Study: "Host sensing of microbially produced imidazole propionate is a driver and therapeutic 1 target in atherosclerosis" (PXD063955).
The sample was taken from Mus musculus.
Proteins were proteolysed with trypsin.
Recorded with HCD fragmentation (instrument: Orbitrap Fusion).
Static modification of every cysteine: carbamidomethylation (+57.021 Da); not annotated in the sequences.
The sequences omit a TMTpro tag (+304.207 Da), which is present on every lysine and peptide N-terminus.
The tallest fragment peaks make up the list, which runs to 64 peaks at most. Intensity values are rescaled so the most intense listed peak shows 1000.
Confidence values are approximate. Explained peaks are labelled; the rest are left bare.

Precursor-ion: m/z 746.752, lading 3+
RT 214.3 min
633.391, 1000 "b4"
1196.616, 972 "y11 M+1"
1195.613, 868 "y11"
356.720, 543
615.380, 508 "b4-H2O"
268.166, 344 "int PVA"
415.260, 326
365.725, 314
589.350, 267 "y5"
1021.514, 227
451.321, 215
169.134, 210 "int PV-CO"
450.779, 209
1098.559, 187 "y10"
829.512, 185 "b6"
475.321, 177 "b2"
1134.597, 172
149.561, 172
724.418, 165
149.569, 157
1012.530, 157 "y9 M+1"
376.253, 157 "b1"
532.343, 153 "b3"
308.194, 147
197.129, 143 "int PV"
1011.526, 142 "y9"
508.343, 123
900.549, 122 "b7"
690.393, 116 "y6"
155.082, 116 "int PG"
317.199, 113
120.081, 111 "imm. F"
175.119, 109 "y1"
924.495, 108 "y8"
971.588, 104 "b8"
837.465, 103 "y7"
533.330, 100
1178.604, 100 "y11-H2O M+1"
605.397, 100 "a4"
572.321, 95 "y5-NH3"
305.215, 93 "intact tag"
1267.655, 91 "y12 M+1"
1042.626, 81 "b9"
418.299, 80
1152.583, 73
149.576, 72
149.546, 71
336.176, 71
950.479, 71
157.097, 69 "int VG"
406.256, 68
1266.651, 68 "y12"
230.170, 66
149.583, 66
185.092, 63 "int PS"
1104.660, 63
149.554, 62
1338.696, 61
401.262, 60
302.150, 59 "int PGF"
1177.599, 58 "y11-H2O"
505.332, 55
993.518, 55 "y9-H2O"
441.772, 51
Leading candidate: AVGTPVAAAPSSSFTPGFLR at M+1 (fairly high)
Chemical formula: C96[13C]7H162N24[15N]2O29 | Calculated mass: 2236.2177 Da | Matched intensity: 65% | Cleavages seen: 15 of 19 | Order not shown by the fragments: P5-V6, P16-L19